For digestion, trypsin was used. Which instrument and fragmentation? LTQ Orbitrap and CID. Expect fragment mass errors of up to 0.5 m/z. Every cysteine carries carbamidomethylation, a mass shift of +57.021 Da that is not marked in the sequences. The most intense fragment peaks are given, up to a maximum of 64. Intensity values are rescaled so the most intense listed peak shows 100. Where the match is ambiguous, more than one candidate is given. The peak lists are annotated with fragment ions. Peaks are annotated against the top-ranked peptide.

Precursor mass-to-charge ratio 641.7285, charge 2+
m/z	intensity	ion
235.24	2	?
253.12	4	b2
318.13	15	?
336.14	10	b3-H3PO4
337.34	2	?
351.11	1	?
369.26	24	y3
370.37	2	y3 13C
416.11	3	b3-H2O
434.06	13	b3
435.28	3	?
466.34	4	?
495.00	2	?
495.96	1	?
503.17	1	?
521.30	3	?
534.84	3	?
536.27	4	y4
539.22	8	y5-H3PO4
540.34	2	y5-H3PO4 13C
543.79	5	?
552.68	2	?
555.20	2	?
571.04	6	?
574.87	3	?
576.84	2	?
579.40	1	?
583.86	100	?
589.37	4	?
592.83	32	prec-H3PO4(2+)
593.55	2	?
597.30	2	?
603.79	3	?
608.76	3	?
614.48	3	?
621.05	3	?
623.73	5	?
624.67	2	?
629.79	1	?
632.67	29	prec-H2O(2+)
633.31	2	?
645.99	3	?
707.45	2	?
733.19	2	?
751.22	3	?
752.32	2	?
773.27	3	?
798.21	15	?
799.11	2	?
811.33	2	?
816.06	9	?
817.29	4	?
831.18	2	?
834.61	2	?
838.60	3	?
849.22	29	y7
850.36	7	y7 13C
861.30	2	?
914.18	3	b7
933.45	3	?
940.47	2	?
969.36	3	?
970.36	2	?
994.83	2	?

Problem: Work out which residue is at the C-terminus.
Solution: R (arginine).

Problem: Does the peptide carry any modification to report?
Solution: Yes. On the peptide: phosphorylation on T3 and phosphorylation on S7.

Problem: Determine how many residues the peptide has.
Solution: 10 residues long.

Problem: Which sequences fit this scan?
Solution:
1. HDT[+79.9663]PDTS[+79.9663]PPR: 0.98

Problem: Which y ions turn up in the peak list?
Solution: y3, y4 and y7.

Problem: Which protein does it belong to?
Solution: BUD13 homolog (Bud13, Q8R149), residues 129 to 138.

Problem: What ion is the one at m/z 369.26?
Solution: Ion y3 is the peak at m/z 369.26: the last 3 residues (PPR), charge 1+.